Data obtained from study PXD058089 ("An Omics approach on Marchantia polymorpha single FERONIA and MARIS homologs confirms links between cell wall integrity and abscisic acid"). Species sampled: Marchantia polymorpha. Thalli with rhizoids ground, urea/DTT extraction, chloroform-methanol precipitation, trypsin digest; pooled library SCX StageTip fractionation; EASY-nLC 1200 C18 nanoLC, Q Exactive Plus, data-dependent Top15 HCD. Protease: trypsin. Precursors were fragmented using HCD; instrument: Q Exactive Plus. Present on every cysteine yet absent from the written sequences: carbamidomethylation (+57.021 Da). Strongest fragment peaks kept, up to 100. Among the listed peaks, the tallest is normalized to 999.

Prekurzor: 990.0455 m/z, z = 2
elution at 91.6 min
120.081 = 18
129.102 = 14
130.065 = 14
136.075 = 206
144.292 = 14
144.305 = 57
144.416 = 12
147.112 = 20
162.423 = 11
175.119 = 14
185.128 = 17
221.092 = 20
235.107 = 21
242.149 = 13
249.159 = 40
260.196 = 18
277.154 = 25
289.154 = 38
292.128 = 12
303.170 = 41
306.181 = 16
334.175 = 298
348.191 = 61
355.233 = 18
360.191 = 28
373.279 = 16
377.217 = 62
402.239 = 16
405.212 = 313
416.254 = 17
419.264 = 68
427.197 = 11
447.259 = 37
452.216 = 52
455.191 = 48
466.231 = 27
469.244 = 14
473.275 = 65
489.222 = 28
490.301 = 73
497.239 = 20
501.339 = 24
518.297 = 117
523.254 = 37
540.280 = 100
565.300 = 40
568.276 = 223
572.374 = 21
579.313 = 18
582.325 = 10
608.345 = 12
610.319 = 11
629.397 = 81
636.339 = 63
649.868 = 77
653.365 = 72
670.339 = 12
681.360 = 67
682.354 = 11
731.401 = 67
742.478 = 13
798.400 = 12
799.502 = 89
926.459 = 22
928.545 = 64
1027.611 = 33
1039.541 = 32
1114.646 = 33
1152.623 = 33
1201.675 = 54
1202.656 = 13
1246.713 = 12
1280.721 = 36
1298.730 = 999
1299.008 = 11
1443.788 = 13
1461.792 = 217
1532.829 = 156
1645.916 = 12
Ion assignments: 147.112 y1, 260.196 y2, 373.279 y3, 501.339 y4, 572.374 y5, 629.397 y6, 742.478 y7, 799.502 y8, 928.545 y9, 1027.611 y10, 1114.646 y11, 1201.675 y12, 1298.730 y13, 649.868 y13^2, 1461.792 y14, 731.401 y14^2, 1532.829 y15, 1645.916 y16, 334.175 b3, 447.259 b4, 518.297 b5, 681.360 b6, 129.102 y1-H2O, 1280.721 y13-H2O, 1443.788 y14-H2O, 306.181 a3, 419.264 a4, 490.301 a5, 653.365 a6, 185.128 internal-IA, 221.092 internal-GY, 235.107 internal-AY, 242.149 internal-QL, 249.159 internal-YI-CO, 277.154 internal-YI, 348.191 internal-YIA, 355.233 internal-QLL, 405.212 internal-GYIA, 136.075 Y immonium
Top hit: IGYIAYPSSVEGLGAQLLK
Est. probability: 0.99
Modified residues: none; Formula: C92H147N21O27; Calculated monoisotopic mass: 1978.0775 Da; Precursor error: -0.5 ppm; Explained intensity: 73%; Cleavages seen: 16 of 18; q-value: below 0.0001; Species: Marchantia polymorpha; Residues whose order the peaks leave open: I1-Y3